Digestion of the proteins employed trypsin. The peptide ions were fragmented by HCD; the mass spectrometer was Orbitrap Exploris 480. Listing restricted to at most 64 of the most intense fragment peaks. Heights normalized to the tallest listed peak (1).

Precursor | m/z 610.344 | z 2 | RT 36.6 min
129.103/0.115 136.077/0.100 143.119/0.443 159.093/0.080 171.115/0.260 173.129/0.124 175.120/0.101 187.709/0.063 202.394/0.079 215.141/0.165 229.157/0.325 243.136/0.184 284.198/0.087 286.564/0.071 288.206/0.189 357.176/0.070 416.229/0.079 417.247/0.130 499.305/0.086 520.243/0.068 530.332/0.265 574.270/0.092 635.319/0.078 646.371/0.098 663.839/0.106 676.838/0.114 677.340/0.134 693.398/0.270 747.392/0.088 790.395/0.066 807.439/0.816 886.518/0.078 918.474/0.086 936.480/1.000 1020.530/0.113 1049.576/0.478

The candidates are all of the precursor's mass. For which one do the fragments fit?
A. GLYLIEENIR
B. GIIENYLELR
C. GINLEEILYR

The answer is GIIENYLELR, option B.

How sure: 0.99
Fragment ions: {"y1+": 175.120, "y2+": 288.206, "y3+": 417.247, "y4+": 530.332, "y5+": 693.398, "y6+": 807.439, "y7+": 936.480, "y8+": 1049.576, "b2+": 171.115, "b3+": 284.198, "y7-H2O+": 918.474, "a2+": 143.119, "internal IE-CO": 215.141, "internal IE": 243.136, "internal IEN": 357.176, "internal IENY": 520.243, "immonium Y": 136.077}